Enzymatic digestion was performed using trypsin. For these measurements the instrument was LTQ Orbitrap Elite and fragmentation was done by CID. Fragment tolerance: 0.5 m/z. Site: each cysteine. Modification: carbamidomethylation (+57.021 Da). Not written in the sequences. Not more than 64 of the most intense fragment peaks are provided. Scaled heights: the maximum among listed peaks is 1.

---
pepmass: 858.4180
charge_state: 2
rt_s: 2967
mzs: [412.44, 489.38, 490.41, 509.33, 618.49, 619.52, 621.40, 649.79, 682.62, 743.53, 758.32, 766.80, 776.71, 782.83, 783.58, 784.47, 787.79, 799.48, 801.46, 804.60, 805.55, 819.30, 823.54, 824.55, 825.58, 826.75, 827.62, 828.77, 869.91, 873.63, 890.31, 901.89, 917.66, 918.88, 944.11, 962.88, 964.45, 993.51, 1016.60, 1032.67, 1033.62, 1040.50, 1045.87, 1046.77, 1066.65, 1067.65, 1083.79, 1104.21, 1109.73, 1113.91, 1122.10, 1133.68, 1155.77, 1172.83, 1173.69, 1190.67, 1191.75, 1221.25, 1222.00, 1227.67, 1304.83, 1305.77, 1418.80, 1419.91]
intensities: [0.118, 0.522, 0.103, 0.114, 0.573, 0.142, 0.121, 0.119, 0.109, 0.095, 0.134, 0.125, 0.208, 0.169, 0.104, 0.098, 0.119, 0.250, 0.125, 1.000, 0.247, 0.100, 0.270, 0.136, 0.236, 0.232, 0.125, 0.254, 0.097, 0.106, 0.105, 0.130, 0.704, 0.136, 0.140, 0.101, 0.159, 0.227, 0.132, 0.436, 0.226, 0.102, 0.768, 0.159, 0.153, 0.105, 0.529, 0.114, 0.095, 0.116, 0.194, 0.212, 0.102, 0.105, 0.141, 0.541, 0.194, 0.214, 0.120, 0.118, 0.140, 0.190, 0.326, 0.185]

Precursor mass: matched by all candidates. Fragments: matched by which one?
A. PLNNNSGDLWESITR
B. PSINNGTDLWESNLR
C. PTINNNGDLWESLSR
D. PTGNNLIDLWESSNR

PSINNGTDLWESNLR, choice B. The b and y ions that match come to 0 for A, 13 for B, 2 for C and 1 for D.

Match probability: 0.99
Annotated peaks:
| m/z | ion |
|---|---|
| 804.60 | y6 |
| 917.66 | y7 |
| 618.49 | y5 |
| 1190.67 | y10 |
| 489.38 | y4 |
| 1032.67 | y8 |
| 1418.80 | y12 |
| 799.48 | b8 |
| 805.55 | y6+i |
| 1033.62 | y8+i |
| 1133.68 | y9 |
| 1191.75 | y10+i |
| 1419.91 | y12+i |
| 619.52 | y5+i |
| 1173.69 | y10-NH3 |
| 1304.83 | y11 |
| 1227.67 | b11 |
| 412.44 | b4 |
| 509.33 | b5-NH3 |
| 490.41 | y4+i |